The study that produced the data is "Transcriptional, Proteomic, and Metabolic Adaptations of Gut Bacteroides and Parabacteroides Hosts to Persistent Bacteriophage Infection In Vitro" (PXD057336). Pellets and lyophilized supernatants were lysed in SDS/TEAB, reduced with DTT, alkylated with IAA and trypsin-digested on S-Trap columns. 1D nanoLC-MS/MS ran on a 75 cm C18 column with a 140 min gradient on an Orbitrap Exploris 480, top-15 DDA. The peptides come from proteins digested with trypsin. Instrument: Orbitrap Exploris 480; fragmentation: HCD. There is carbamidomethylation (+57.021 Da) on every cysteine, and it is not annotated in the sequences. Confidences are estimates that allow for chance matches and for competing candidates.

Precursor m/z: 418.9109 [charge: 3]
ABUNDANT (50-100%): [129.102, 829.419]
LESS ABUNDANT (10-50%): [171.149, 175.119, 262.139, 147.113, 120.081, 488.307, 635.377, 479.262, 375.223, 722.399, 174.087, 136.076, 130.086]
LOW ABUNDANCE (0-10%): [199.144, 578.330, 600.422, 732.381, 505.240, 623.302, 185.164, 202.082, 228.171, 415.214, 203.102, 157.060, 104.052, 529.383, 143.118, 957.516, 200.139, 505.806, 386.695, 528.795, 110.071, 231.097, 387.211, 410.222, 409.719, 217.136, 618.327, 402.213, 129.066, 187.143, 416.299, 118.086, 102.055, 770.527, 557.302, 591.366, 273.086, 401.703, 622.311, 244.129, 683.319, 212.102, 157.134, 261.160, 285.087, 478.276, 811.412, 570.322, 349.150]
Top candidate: VVVKPNIGWDK
Confidence: 0.99
Alternatives: -
Modifications: none; Formula: C59H95N15O15; Calculated monoisotopic mass: 1253.7132 Da; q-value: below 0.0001; Order taken from the database: P5-N6, G8-W9
Labelled peaks: y1-H2O (129.10) | y1-NH3 (130.09) | y1 (147.11) | a2 (171.15) | b2 (199.14) | y2-H2O (244.13) | y2 (262.14) | y7²⁺ (415.21) | y8²⁺ (479.26) | y4 (505.24) | y9²⁺ (528.80) | y10²⁺ (578.33) | y5 (618.33) | int PNIGWD (683.32) | y7-H2O (811.41) | y7 (829.42) | y8 (957.52)